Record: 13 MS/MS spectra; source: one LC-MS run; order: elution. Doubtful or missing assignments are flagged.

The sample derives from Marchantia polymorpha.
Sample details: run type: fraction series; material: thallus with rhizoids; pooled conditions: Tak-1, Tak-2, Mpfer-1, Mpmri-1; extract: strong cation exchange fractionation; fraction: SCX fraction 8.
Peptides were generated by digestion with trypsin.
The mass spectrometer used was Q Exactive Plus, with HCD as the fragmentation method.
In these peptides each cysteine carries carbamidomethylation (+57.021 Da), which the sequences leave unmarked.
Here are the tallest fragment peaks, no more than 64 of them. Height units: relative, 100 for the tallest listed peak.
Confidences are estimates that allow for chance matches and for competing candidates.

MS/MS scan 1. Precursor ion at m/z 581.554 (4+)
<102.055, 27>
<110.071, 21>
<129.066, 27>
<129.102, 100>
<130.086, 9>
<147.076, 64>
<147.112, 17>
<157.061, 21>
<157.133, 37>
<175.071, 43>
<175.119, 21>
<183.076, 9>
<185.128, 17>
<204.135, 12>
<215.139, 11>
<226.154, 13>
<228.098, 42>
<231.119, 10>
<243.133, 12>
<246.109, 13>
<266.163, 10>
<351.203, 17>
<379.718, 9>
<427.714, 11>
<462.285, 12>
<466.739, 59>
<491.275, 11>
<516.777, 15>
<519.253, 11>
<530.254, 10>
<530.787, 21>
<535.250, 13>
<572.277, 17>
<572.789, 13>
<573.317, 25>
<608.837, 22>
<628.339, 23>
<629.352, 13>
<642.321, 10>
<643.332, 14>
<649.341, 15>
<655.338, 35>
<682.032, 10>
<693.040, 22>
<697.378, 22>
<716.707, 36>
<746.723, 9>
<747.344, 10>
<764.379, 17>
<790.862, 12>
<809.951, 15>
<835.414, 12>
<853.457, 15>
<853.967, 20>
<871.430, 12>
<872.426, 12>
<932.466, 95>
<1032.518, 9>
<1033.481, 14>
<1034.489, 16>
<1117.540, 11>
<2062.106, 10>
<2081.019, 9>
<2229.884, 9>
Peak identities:
ion	m/z
y1 +K	147.112
y8	764.379
y9 +A	835.414
y10 +P	932.466
y10(2+)	466.739
y11(2+) +K	530.787
y14(2+) +PVH	697.378
y16(2+) +PK	809.951
y17(2+) +S	853.457
y19(3+) +EE	655.338
y20(3+) +I	693.040
y21(3+) +A	716.707
b2 +SS	175.071
b3 +A	246.109
y1-H2O	129.102
y1-NH3	130.086
y8-NH3	747.344
b2-H2O	157.061
b3-H2O	228.098
a2	147.076
internal-AG	129.066
internal-AI-CO	157.133
internal-AI	185.128
internal-IE-CO	215.139
internal-PK	226.154
internal-IE	243.133
internal-HK	266.163
internal-KPVH	462.285
imm(E)	102.055
imm(H)	110.071
Possible sequences:
1) SSAIEESPKPVHKPAGPTSSSTK isolated at M+1 [confident]

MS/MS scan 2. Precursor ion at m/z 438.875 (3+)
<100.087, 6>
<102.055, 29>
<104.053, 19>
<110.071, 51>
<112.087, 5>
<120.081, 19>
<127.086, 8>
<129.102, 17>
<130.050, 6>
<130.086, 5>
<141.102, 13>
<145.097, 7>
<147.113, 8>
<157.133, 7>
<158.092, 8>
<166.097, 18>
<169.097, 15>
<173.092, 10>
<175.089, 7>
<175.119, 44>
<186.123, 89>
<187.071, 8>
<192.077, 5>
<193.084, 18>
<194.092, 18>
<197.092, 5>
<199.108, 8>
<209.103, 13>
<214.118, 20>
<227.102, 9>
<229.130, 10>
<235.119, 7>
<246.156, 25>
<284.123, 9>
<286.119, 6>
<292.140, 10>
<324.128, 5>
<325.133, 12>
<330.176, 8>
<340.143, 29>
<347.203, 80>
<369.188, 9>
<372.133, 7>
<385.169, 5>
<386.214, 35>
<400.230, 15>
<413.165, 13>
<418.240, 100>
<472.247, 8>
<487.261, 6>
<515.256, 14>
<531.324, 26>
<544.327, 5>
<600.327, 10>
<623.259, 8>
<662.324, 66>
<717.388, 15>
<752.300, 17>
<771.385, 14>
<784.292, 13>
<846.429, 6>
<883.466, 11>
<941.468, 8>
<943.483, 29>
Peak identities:
ion	m/z
y1 +R	175.119
y2 +A	246.156
y3 +T	347.203
y4 +A	418.240
y5 +L	531.324
y7 +GE	717.388
y8 +E	846.429
y9 +P	943.483
y9(2+)	472.247
b3 +M[Dioxidation]AH	372.133
b7	784.292
y1-NH3	158.092
y2-NH3	229.130
y3-NH3	330.176
y4-H2O	400.230
internal-AT-CO	145.097
internal-AT	173.092
internal-EG	187.071
internal-PE-CO	199.108
internal-AH	209.103
internal-PE	227.102
internal-HP	235.119
internal-PEG	284.123
internal-PEGE	413.165
imm(E)	102.055
imm(M)	104.053
imm(H)	110.071
imm(R-NH3)	112.087
Possible sequences:
1) M[Dioxidation]AHPEGELATAR [leaning]

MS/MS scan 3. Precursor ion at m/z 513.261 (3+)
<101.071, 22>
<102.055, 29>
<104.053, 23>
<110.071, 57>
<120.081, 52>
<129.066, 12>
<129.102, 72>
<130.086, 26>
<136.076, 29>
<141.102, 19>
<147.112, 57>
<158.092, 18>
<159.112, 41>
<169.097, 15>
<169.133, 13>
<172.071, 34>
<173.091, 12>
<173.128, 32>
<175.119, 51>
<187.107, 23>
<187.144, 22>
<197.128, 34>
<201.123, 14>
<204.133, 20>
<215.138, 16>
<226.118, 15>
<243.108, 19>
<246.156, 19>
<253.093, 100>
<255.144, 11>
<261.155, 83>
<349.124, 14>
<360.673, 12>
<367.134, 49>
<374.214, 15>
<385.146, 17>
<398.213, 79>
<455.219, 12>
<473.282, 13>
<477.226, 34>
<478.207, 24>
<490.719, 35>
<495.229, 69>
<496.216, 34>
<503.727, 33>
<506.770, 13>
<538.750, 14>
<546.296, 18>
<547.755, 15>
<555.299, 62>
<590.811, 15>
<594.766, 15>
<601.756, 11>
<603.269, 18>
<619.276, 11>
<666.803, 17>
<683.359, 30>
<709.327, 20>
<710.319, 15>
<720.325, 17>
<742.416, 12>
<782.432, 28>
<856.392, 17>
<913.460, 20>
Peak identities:
ion	m/z
y1 +R	175.119
y2 +A	246.156
y5 +NSV	546.296
y6 +H	683.359
y7 +V	782.432
y8 +M	913.460
y9(2+) +V	506.770
y10(2+) +P	555.299
y11(2+) +A	590.811
b2 +NG	172.071
b3 +A	243.108
y1-NH3	158.092
imm(M)	104.053
imm(H)	110.071
Possible sequences:
1) NGANAPVMVHNSVAR isolated at M+1 [confident]

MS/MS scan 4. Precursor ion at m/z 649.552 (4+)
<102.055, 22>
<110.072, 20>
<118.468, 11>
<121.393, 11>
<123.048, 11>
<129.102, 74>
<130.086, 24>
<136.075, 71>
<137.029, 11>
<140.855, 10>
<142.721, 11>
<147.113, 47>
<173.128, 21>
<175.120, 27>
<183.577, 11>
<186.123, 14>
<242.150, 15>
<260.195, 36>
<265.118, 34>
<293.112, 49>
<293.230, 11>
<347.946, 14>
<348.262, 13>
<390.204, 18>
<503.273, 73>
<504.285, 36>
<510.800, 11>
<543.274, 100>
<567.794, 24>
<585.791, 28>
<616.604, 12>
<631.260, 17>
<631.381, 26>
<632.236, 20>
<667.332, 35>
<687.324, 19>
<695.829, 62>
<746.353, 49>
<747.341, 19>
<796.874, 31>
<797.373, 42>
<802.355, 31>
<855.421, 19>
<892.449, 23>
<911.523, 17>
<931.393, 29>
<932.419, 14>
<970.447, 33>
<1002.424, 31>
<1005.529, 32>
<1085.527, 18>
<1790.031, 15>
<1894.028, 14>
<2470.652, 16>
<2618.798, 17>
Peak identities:
ion	m/z
y1 +K	147.113
y5	504.285
y8 +STY	855.421
y9 +D	970.447
y11(2+) +SI	585.791
y13(2+) +GY	695.829
y14(2+) +T	746.353
y15(2+) +T	796.874
b7	687.324
b8 +D	802.355
b9 +E	931.393
b10 +A	1002.424
y1-H2O	129.102
y1-NH3	130.086
imm(E)	102.055
imm(Y)	136.075
y15(2+) iso1	797.373
Possible sequences:
1) KPASSTDDEATTGYSIDSTYGSGRK isolated at M+1 [confident]

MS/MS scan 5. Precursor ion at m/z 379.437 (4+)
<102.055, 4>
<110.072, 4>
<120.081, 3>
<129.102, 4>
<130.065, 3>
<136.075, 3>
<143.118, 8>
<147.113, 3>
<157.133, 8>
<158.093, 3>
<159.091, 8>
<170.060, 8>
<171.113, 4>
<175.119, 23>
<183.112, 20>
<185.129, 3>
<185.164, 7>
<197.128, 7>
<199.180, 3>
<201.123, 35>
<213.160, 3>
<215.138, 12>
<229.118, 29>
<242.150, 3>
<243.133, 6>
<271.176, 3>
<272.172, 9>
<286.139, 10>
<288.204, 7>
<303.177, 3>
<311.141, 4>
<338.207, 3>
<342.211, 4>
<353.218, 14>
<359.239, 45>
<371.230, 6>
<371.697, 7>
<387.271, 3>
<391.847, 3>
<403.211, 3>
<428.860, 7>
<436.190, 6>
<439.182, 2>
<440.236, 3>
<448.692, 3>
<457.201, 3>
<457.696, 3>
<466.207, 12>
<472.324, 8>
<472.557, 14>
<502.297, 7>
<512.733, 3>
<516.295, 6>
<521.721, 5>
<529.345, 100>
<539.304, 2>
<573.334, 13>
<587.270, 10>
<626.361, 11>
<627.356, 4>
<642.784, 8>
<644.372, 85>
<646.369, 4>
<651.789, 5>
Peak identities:
ion	m/z
y1 +R	175.119
y2 +Q	303.177
y3 +H	440.236
y4 +V	539.304
y7(2+) +PE[Cation:Ca]Q	466.207
y7(3+)	311.141
y9(2+) +IE	587.270
y9(3+)	391.847
y10(2+) +E	651.789
y11(3+) +L	472.557
b2 +VL	213.160
y1-NH3	158.093
y7-H2O(2+)	457.201
y7-NH3(2+)	457.696
y8-H2O(2+)	521.721
y10-H2O(2+)	642.784
a2	185.164
imm(E)	102.055
imm(H)	110.072
Possible sequences:
1) VLEIEPEQVHQR + a calcium ion in place of two protons (+37.947 Da) (site open) [fairly confident]

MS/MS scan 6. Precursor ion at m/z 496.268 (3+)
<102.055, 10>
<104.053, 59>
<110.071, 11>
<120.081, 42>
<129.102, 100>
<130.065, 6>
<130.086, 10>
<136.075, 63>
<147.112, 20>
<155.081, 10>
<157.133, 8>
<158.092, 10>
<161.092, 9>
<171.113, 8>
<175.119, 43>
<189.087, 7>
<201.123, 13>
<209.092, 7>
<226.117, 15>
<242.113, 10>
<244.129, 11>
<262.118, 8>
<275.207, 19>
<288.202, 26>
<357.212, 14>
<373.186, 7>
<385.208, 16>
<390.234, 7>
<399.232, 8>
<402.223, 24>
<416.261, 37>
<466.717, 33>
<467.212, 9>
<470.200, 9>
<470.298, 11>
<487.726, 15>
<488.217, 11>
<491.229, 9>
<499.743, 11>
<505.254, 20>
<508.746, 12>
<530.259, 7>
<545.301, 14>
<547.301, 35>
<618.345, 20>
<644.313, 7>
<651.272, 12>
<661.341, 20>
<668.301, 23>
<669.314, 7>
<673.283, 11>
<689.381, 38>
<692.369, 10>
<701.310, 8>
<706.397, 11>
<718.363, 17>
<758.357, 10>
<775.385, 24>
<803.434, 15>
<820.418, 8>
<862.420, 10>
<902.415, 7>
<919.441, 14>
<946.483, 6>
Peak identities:
ion	m/z
y1 +R	175.119
y2 +I	288.202
y3 +Q	416.261
y4 +M	547.301
y5 +N	661.341
y6 +G	718.363
y7 +G	775.385
y8 +S	862.420
y9 +G	919.441
y10(2+) +P	508.746
b3 +LKD	357.212
b4 +L	470.298
y1-NH3	158.092
y3-NH3	399.232
y5-NH3	644.313
y7-NH3	758.357
y9-NH3	902.415
y10-H2O(2+)	499.743
internal-PGS	242.113
internal-PGSGGN	470.200
imm(M)	104.053
Possible sequences:
1) LKDLPGSGGNMQIR isolated at M+1 [confident]

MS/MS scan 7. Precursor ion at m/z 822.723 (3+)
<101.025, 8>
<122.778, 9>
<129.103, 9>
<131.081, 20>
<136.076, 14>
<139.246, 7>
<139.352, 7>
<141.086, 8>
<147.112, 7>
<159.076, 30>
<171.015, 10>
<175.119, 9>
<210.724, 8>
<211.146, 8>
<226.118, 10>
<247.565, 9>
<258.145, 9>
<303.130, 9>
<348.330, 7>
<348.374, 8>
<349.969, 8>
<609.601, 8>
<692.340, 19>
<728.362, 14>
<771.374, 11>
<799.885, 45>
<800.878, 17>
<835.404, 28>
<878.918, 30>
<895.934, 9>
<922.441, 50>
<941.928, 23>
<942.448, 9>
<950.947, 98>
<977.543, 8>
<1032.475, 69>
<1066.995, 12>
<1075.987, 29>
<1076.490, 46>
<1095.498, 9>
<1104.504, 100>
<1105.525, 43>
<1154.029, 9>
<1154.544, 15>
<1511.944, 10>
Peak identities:
ion	m/z
y1 +R	175.119
y14(2+)	692.340
y16(2+) +SA	771.374
y17(2+) +G	799.885
y18(2+) +A	835.404
y19(2+) +S	878.918
y20(2+) +S	922.441
y21(2+) +G	950.947
y22(2+) +Y	1032.475
y23(2+) +S	1075.987
y24(2+) +G	1104.504
y25(2+) +V	1154.029
b2 +SA	159.076
b3 +V	258.145
y23-H2O(2+)	1066.995
y24-H2O(2+)	1095.498
a2	131.081
internal-GSSA	303.130
imm(Y)	136.076
y23(2+) iso1	1076.490
Possible sequences:
1) SAVGSYGSSAGSAGSGSEGPGMVRPPR isolated at M+1 [fairly confident]

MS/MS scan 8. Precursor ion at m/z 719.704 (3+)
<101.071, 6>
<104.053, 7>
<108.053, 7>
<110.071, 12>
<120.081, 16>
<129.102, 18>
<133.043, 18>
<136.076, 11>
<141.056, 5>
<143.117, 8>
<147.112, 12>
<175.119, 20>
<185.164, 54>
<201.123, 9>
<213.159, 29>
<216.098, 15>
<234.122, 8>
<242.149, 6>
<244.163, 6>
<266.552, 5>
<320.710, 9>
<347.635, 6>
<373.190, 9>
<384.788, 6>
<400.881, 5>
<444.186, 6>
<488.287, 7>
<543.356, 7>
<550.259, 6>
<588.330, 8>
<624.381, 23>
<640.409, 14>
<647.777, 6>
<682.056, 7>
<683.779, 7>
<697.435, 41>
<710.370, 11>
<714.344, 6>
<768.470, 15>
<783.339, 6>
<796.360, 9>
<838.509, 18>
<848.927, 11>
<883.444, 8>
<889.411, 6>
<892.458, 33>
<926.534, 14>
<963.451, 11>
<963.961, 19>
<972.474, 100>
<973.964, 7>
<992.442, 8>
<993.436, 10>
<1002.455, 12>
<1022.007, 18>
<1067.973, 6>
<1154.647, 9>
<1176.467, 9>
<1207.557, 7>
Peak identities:
ion	m/z
y1 +R	175.119
y5	543.356
y6 +P	640.409
y6(2+)	320.710
y7 +G	697.435
y8 +A	768.470
y10 +GT	926.534
y12 +PM	1154.647
y17(2+)	892.458
y18(2+) +C	972.474
y19(2+) +V	1022.007
b2 +IV	213.159
b3 +C	373.190
b8	1002.455
b9(2+) +P	550.259
y17-H2O(2+)	883.444
y18-H2O(2+)	963.451
y18-NH3(2+)	963.961
a2	185.164
internal-SQ	216.098
imm(Q)	101.071
imm(M)	104.053
imm(C(cam))	133.043
Possible sequences:
1) IVCSQEREPMGTAGPLALAR isolated at M+1 [confident]

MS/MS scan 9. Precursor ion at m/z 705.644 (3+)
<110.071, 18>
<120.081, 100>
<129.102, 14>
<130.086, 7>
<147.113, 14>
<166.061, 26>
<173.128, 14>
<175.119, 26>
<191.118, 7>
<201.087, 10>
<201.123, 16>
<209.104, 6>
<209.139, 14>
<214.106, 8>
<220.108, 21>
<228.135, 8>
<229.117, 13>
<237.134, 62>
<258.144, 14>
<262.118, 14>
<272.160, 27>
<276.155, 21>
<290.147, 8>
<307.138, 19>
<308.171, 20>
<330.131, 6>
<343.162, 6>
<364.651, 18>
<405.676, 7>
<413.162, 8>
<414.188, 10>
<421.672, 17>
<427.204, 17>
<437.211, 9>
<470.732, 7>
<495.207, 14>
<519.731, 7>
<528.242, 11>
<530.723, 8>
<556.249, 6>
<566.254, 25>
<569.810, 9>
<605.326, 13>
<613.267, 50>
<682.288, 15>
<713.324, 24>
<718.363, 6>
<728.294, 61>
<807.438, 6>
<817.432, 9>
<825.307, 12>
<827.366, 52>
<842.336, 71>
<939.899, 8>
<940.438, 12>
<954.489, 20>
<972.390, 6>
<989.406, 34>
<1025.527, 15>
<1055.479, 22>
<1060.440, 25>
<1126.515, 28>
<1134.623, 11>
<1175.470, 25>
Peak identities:
ion	m/z
y1 +R	175.119
y2 +D	290.147
y3 +H	427.204
y3(2+)	214.106
y4 +E	556.249
y5 +G	613.267
y5(2+)	307.138
y6 +N[Deamidated]	728.294
y6(2+)	364.651
y7 +N	842.336
y7(2+)	421.672
y8 +F	989.406
y8(2+)	495.207
y9 +A	1060.440
y9(2+)	530.723
y10 +D	1175.470
y16(2+)	939.899
b2 +VH	237.134
b3 +A	308.171
b4 +E	437.211
b5 +E	566.254
b6 +F	713.324
b7 +N	827.366
b7(2+)	414.188
b8(2+) +L	470.732
b9 +D	1055.479
b9(2+)	528.242
b10 +A	1126.515
y7-NH3	825.307
y7-NH3(2+)	413.162
b7-NH3(2+)	405.676
b9-NH3(2+)	519.731
a2	209.139
internal-AE	201.087
internal-LD-CO	201.123
internal-HA	209.104
internal-NL	228.135
internal-LD	229.117
internal-FN	262.118
internal-AEE	330.131
internal-NLD	343.162
imm(H)	110.071
imm(F)	120.081
Possible sequences:
1) VHAEEFNLDAFNN[Deamidated]GEHDR [confident]

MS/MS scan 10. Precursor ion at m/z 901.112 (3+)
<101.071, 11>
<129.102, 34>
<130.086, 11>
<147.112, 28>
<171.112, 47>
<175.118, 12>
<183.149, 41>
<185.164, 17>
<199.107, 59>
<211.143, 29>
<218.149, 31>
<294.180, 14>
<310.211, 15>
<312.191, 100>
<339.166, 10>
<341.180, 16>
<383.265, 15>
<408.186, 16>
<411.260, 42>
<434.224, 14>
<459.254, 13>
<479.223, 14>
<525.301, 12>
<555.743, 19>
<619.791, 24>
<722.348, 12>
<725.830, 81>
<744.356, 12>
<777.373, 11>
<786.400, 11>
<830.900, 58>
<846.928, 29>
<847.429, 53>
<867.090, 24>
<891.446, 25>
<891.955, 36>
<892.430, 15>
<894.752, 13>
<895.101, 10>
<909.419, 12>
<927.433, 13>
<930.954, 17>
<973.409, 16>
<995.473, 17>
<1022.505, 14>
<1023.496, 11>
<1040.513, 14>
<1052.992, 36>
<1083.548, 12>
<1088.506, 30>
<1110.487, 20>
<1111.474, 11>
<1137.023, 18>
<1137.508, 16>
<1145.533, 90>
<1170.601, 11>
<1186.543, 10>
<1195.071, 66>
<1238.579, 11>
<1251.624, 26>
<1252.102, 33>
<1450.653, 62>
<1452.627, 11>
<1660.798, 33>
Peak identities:
ion	m/z
y1 +K	147.112
y2 +A	218.149
y4 +SE	434.224
y6 +FY	744.356
y9 +HND	1110.487
y9(2+)	555.743
y10 +K	1238.579
y10(2+)	619.791
y12 +PD	1450.653
y12(2+)	725.830
y14 +PI	1660.798
y14(2+)	830.900
y16(2+) +SL	930.954
y17(2+) +E	995.473
y18(2+) +D	1052.992
y19(2+) +A	1088.506
y20(2+) +N	1145.533
y21(2+) +V	1195.071
y23(3+) +PI	867.090
b2 +TP	199.107
b3 +I	312.191
b4 +V	411.260
b5 +N	525.301
b9	927.433
b10 +L	1040.513
y1-H2O	129.102
y1-NH3	130.086
y20-NH3(2+)	1137.023
y21-NH3(2+)	1186.543
b3-H2O	294.180
b9-H2O	909.419
b10-H2O	1022.505
b10-NH3	1023.496
a2	171.112
a4	383.265
parent-NH3(3+)	895.101
internal-PI-CO	183.149
internal-PI	211.143
internal-PIV	310.211
internal-PDK	341.180
Possible sequences:
1) TPIVNADESLPIPDKHNDFYSEAK isolated at M+1 [confident]

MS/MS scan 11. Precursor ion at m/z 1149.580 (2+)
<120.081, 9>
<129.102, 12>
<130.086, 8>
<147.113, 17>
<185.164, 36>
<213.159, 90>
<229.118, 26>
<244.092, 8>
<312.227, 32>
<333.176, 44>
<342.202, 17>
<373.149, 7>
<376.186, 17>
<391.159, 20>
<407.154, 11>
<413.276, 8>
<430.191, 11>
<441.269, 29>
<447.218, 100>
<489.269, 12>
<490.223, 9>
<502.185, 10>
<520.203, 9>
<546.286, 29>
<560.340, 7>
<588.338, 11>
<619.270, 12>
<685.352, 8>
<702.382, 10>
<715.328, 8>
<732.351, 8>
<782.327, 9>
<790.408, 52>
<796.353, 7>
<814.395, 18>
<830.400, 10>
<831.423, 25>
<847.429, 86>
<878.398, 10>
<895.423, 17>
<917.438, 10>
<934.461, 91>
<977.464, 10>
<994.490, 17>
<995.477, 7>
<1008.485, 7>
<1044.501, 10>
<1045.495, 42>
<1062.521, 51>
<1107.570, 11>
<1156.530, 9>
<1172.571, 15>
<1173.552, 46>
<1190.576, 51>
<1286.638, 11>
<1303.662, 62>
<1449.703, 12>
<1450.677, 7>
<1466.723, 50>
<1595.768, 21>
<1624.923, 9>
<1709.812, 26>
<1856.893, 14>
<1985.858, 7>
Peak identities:
ion	m/z
y1 +K	147.113
y3 +GE	333.176
y4 +N	447.218
y5 +V	546.286
y7 +PF	790.408
y8 +G	847.429
y9 +S	934.461
y10 +Q	1062.521
y11 +Q	1190.576
y12 +L	1303.662
y13 +Y	1466.723
y14 +E	1595.768
y15 +N	1709.812
y16 +F	1856.893
b2 +VL	213.159
b3 +V	312.227
b4 +E	441.269
b5 +F	588.338
b6 +N	702.382
b7 +E	831.423
b8 +Y	994.490
b9 +L	1107.570
y1-H2O	129.102
y1-NH3	130.086
y4-NH3	430.191
y8-NH3	830.400
y9-NH3	917.438
y10-H2O	1044.501
y10-NH3	1045.495
y11-H2O	1172.571
y11-NH3	1173.552
y12-NH3	1286.638
y13-NH3	1449.703
b6-NH3	685.352
b7-NH3	814.395
b8-NH3	977.464
a2	185.164
a4	413.276
a5	560.340
internal-VE	229.118
internal-NE	244.092
internal-LVE	342.202
internal-EFN-H2O	373.149
internal-VEF	376.186
internal-EFN	391.159
internal-NEY	407.154
internal-LVEF	489.269
internal-EFNE	520.203
imm(F)	120.081
Possible sequences:
1) VLVEFNEYLQQSGPFVNGEK isolated at M+1 [confident]

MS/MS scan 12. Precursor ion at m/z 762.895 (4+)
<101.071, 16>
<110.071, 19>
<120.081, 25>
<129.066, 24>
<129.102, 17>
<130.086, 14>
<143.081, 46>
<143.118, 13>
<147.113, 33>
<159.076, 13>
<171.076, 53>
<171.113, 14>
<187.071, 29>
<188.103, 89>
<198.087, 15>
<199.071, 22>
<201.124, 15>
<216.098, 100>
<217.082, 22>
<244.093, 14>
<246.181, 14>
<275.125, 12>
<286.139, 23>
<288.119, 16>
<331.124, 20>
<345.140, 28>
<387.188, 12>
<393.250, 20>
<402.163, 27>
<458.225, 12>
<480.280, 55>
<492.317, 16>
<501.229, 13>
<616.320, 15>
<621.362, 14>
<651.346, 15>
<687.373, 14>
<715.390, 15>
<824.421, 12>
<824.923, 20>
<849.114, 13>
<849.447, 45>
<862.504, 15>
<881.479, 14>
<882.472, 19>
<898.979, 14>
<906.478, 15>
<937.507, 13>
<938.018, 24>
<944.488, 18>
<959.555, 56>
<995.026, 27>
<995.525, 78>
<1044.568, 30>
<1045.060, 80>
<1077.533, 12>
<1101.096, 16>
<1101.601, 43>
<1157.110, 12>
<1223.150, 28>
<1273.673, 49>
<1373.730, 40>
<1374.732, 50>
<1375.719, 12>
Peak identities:
ion	m/z
y1 +K	147.113
y2 +V	246.181
y3 +F	393.250
y4 +V	492.317
y5 +E	621.362
y8 +GAL	862.504
y9 +P	959.555
y9(2+)	480.280
y13	1373.730
y13(2+)	687.373
y15(2+) +HH	824.421
y17(2+) +IL	937.507
y18(2+) +D	995.026
y19(2+) +V	1044.568
y20(2+) +L	1101.096
y23(3+) +TDQ	849.114
b2 +NT	216.098
b3 +D	331.124
b4 +A	402.163
b5 +V	501.229
y1-H2O	129.102
y1-NH3	130.086
b2-H2O	198.087
b2-NH3	199.071
a2	188.103
internal-GA	129.066
internal-AV-CO	143.118
internal-DA-CO	159.076
internal-AV	171.113
internal-DA	187.071
internal-VT	201.124
internal-TD	217.082
internal-DQ	244.093
internal-HH	275.125
internal-DAV	286.139
internal-TDA	288.119
internal-TDQ	345.140
internal-TDAV	387.188
internal-TDQL	458.225
imm(Q)	101.071
imm(H)	110.071
imm(F)	120.081
y15(2+) iso1	824.923
y23(3+) iso1	849.447
y18(2+) iso1	995.525
y20(2+) iso1	1101.601
y13 iso1	1374.732
Possible sequences:
1) NTDAVTDQLVDILHHPSTEPGALEVFVK isolated at M+3 [fairly confident]

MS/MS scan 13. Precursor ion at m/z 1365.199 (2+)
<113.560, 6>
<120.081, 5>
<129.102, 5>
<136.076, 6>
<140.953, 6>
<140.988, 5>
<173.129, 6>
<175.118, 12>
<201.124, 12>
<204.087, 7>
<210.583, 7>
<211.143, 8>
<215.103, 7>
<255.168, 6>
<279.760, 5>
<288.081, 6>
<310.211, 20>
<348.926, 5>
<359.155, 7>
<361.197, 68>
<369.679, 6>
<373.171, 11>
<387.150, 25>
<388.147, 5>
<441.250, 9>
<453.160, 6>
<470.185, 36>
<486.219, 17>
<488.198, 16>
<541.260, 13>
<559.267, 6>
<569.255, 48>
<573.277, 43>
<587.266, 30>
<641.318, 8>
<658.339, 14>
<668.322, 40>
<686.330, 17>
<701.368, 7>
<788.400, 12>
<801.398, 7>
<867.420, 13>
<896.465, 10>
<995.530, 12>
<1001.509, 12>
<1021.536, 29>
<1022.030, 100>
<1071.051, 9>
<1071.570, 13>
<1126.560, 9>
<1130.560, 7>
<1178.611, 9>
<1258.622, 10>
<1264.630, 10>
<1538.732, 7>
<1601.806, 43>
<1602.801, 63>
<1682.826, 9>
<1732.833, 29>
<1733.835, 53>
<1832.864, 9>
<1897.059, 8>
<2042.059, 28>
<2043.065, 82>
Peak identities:
ion	m/z
y1 +R	175.118
y2 +W	361.197
y4 +PD	573.277
y5 +K	701.368
y6 +S	788.400
y8 +NV	1001.509
y9 +E	1130.560
y10 +Q	1258.622
y13 +PFV	1601.806
y13(2+)	801.398
y14 +M	1732.833
y17 +PLV	2042.059
y17(2+)	1021.536
y18(2+) +V	1071.051
b2 +TV	201.124
b4 +GD	373.171
b5 +D	488.198
b6 +V	587.266
b7 +V	686.330
b9 +PL	896.465
b10 +V	995.530
b11 +M	1126.560
b5-H2O	470.185
b6-H2O	569.255
b7-H2O	668.322
a2	173.129
a6	559.267
a7	658.339
internal-PL	211.143
internal-DV	215.103
internal-GDD	288.081
internal-VPL	310.211
internal-VGDD	387.150
internal-PLVM	441.250
imm(F)	120.081
y17(2+) iso1	1022.030
y13 iso1	1602.801
y14 iso1	1733.835
y17 iso1	2043.065
Possible sequences:
1) TVGDDVVPLVMPFVQENVSKPDWR isolated at M+2 [confident]